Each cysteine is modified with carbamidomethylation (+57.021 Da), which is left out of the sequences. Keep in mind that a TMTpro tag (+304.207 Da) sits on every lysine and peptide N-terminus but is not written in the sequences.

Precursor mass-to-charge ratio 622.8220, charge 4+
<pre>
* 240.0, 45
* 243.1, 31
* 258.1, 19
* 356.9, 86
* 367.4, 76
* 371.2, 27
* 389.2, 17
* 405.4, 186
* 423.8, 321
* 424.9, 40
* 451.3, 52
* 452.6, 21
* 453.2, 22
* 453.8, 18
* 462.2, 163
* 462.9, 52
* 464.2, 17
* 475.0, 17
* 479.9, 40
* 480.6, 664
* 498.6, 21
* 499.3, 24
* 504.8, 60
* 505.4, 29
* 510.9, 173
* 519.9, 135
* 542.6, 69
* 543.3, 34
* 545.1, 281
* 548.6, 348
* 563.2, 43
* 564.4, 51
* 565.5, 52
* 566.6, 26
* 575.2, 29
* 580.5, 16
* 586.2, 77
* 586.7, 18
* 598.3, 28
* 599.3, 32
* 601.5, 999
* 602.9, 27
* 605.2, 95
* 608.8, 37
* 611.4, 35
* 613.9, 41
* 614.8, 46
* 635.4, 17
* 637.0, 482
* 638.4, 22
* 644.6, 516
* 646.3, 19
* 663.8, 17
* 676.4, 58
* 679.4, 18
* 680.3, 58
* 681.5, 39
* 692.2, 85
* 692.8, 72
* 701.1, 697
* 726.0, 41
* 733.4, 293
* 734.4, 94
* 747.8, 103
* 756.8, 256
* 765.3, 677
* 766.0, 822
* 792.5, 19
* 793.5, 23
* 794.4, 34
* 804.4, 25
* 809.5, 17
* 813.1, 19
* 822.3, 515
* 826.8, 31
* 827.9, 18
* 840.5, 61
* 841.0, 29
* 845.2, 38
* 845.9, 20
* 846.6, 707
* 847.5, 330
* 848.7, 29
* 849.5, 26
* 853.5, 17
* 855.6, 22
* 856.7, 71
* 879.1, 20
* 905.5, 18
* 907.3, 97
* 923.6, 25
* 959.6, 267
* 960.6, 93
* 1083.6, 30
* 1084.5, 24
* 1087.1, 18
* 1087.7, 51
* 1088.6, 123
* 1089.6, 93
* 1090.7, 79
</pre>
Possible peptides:
  EELGLIEQAYDNPHEALSR 0.99
Modified residues: only the fixed ones; Chemical formula: C102[13C]7H171N27[15N]2O37; Calculated monoisotopic mass: 2487.2566 Da; Explained intensity: 68%; Cleavages seen: 13 of 18; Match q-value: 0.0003; Protein: Pre-mRNA-processing-splicing factor 8 (Prpf8, Q99PV0)
Fragment annotation: 575.2: y5 | 356.9: y6(2+) | 405.4: y7(2+) | 923.6: y8 | 519.9: y9(2+) | 601.5: y10(2+) | 637.0: y11(2+) | 701.1: y12(2+) | 765.3: y13(2+) | 822.3: y14(2+) | 548.6: y14(3+) | 907.3: y16(2+) | 605.2: y16(3+) | 563.2: b2 | 676.4: b3 | 733.4: b4 | 846.6: b5 | 423.8: b5(2+) | 959.6: b6 | 1088.6: b7 | 644.6: b9(2+) | 462.2: y8(2+) or y12-17(3+) | 510.9: y13(3+) or y9-18(2+) | 545.1: b7(2+) or b2-18 | 756.8: y13-18(2+) or y13-17(2+) | 734.4: b4+i | 847.5: b5+i | 960.6: b6+i | 1089.6: b7+i

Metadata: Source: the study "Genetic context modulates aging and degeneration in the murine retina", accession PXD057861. Material from Mus musculus was analysed. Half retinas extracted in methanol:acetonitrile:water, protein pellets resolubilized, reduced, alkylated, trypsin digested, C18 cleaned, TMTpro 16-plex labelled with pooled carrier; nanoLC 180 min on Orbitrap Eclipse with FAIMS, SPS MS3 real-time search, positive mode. Sample conditions: material: retina; mixed conditions: nine mouse strains at 4, 12 and 18 months, both sexes, plus pooled carrier channel. enzyme=trypsin. Spectra were acquired by CID fragmentation; the instrument was Orbitrap Eclipse. MS2 resolution: low (0.5 m/z tolerance).